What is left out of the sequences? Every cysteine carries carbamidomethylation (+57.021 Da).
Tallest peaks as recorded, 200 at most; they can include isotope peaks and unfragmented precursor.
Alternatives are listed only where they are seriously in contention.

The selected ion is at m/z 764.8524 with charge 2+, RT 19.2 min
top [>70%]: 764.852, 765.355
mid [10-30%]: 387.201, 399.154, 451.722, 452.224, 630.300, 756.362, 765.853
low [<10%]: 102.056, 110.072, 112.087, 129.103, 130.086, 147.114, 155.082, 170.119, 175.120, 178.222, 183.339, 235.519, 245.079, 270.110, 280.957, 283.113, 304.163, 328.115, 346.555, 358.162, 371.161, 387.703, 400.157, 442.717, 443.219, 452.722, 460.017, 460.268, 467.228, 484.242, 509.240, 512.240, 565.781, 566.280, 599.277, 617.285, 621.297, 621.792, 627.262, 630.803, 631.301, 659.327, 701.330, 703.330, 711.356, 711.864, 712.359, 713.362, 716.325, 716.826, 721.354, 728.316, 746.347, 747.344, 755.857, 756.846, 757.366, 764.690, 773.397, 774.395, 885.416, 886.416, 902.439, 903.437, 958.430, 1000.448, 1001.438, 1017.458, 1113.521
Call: [Delta:H(2)C(2)]-AGDEIDEPSERER
Reliability: probable, 90%
Alternatives: n/a
Mods: an acetaldehyde adduct on the N-terminus
Bonds covered: 10 of 12
Precursor neutral mass: 1527.690 Da
Order taken from the database: P8-E10
Fragment ions: parent²⁺ iso1 765.36; parent²⁺ 764.85; parent²⁺ iso2 765.85; y7²⁺ 451.72; b4 399.15; y6²⁺ 387.20; y10²⁺ 630.30; y7²⁺ iso1 452.22; y10²⁺ iso1 630.80; y1 175.12; b3 270.11; y7-H2O²⁺ 442.72; y6 773.40; y8-NH3 1000.45; a4 371.16; b6 627.26; y7-H2O²⁺ iso1 443.22; y9²⁺ 565.78; y6²⁺ iso1 387.70; y7 902.44; y6 iso1 774.40; y7-NH3 885.42; b5 512.24; y8-NH3 iso1 1001.44; y12²⁺ 716.33; y7 iso1 903.44; int DE 245.08; int DEI 358.16; y2 304.16; y3 460.27; y10²⁺ iso2 631.30; y9²⁺ iso1 566.28; y8²⁺ 509.24; b4 iso1 400.16; y12²⁺ iso1 716.83; y10-H2O²⁺ 621.30; y7-NH3 iso1 886.42; y9-NH3 1113.52; a5 484.24; y7²⁺ iso2 452.72; b2 155.08; y8 1017.46; a6 599.28; y10-H2O²⁺ iso1 621.79; imm R-NH3 112.09; imm E 102.06

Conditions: Conditions of this sample: run type: standard; material: synthetic tryptic peptide pool. The fragmentation method was HCD, and the measurements were made on Orbitrap Fusion ETD. Sample: chemically synthesised peptides.